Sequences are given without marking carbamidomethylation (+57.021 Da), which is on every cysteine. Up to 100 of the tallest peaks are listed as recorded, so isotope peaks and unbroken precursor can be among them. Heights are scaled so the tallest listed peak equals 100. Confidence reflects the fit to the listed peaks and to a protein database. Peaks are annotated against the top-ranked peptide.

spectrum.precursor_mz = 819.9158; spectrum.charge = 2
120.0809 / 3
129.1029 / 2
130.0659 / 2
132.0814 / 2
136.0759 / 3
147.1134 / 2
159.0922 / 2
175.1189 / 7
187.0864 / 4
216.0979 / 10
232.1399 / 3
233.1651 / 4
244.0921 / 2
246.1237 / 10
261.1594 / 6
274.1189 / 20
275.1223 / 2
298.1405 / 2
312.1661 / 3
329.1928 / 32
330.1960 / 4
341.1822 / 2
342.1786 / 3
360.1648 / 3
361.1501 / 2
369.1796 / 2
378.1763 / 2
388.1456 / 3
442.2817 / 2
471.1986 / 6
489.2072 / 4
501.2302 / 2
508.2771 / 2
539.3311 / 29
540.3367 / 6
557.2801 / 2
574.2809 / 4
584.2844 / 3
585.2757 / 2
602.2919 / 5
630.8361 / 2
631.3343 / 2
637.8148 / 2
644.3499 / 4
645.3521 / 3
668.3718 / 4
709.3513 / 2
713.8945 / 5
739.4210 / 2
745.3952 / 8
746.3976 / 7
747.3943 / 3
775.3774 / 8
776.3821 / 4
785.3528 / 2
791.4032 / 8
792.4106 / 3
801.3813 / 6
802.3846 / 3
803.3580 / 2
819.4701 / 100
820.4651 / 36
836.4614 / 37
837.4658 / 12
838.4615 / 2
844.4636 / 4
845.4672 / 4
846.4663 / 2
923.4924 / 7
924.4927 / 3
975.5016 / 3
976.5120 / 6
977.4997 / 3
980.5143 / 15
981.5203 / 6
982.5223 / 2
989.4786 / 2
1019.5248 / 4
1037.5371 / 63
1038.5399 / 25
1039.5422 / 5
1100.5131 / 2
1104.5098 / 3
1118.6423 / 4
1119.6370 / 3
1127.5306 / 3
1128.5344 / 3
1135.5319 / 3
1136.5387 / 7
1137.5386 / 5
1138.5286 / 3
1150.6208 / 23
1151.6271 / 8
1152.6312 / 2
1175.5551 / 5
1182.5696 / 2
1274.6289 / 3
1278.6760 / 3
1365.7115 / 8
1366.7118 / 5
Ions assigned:
| m/z | ion |
|---|---|
| 175.1189 | y1 |
| 232.1399 | y2 |
| 329.1928 | y3 |
| 539.3311 | y5 |
| 668.3718 | y6 |
| 836.4614 | y8 |
| 923.4924 | y9 |
| 980.5143 | y10 |
| 1037.5371 | y11 |
| 1150.6208 | y12 |
| 1278.6760 | y13 |
| 1365.7115 | y14 |
| 274.1189 | b2 |
| 361.1501 | b3 |
| 489.2072 | b4 |
| 602.2919 | b5 |
| 312.1661 | y3-17 |
| 1019.5248 | y11-18 |
| 630.8361 | y13-18^2+ |
| 631.3343 | y13-17^2+ |
| 471.1986 | b4-18 |
| 584.2844 | b5-18 |
| 785.3528 | b8-18 |
| 246.1237 | a2 |
| 216.0979 | int SQ |
| 298.1405 | int PAE |
| 508.2771 | int PAEPI |
| 159.0922 | immonium W |
| 275.1223 | b2 isotope |
| 330.1960 | y3 isotope |
| 540.3367 | y5 isotope |
| 837.4658 | y8 isotope |
| 838.4615 | y8 2nd isotope |
| 924.4927 | y9 isotope |
| 981.5203 | y10 isotope |
| 982.5223 | y10 2nd isotope |
| 1038.5399 | y11 isotope |
| 1039.5422 | y11 2nd isotope |
| 1151.6271 | y12 isotope |
| 1152.6312 | y12 2nd isotope |
| 1366.7118 | y14 isotope |
Ranking: {"SWSQLGGSPAEPIPGR": "very high"}
Chemical formula: C72H111N21O23
Calculated monoisotopic mass: 1637.8162 Da
Bond coverage: 12 of 15
Protein match: Basal cell adhesion molecule (BCAM, P50895)
Taxon: Homo sapiens
Observed mass: 1637.817 Da
Residues whose order the peaks leave open: S1-W2, P9-A10, P12-I13

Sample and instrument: The material is from Homo sapiens. The method of fragmentation was HCD.